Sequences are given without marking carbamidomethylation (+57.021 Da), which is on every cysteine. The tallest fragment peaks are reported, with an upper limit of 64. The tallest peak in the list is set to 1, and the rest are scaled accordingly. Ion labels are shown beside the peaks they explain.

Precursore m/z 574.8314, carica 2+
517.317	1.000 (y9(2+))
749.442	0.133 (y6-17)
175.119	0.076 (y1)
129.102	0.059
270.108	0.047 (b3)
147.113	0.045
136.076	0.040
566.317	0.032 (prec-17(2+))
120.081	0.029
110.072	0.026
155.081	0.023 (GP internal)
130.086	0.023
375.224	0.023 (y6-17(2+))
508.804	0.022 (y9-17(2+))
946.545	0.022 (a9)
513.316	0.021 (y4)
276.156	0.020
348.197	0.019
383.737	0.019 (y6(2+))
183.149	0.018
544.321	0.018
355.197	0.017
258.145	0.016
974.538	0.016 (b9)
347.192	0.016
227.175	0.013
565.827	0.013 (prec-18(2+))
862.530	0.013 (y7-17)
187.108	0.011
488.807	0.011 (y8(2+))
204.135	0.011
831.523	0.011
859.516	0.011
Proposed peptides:
- DGPLPRPQLR [99%]
Modifications: none
Chemical formula: C50H85N17O14
Monoisotopic mass: 1147.6462 Da
Explained intensity: 79%
Observed mass: 1147.648 Da
Peptide ends: one end was not made by the enzyme

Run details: Digest: trypsin. Instrument: Q Exactive HF-X.